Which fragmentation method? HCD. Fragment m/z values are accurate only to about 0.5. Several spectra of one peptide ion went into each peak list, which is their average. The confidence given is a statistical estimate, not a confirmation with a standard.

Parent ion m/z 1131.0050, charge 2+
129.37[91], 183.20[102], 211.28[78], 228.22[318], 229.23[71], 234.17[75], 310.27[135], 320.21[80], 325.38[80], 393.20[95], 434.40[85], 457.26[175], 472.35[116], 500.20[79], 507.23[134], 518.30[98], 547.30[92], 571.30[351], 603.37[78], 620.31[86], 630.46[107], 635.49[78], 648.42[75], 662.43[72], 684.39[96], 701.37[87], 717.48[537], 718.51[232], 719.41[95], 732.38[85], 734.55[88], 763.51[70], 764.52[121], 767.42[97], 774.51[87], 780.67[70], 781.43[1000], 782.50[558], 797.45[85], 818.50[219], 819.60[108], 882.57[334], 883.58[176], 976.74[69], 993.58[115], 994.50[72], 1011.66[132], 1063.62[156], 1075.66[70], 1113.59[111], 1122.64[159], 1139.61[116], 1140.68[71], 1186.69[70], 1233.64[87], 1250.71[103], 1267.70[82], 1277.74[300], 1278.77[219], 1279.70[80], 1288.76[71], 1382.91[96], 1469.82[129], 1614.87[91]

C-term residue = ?
Lysine (K)

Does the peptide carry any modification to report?
Yes, namely oxidation on M18.

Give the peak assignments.
y2 at 310.27 | y3 at 457.26 | y4 at 571.30 | y5 at 684.39 | y6 at 781.43 | y7 at 882.57 | y8 at 1011.66 | y9 at 1139.61 | y10 at 1267.70 | y12 at 1469.82 | b2 at 228.22 | b5 at 547.30 | b6 at 648.42 | y6-H2O at 763.51 | y8-H2O at 993.58 | b2-NH3 at 211.28 | b6-H2O at 630.46 | b8-H2O at 774.51 | b12-NH3 at 1233.64 | a6 at 620.31 | a8 or y6-NH3 at 764.52 | b12 or y10-NH3 at 1250.71 | y6 M+1 at 782.50 | y7 M+1 at 883.58 | y9 M+1 at 1140.68

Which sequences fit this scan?
INFGDTGSSDQQETPLNM[Oxidation]YK (99%)

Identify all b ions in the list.
b2, b5 and b6.

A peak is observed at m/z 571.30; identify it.
The peak at m/z 571.30 is y4: the last 4 residues (NMYK), charge 1+.

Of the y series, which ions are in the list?
y2, y3, y4, y5, y6, y7, y8, y9, y10 and y12.

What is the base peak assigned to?
The peak at m/z 781.43 is y6: the last 6 residues (PLNMYK), charge 1+.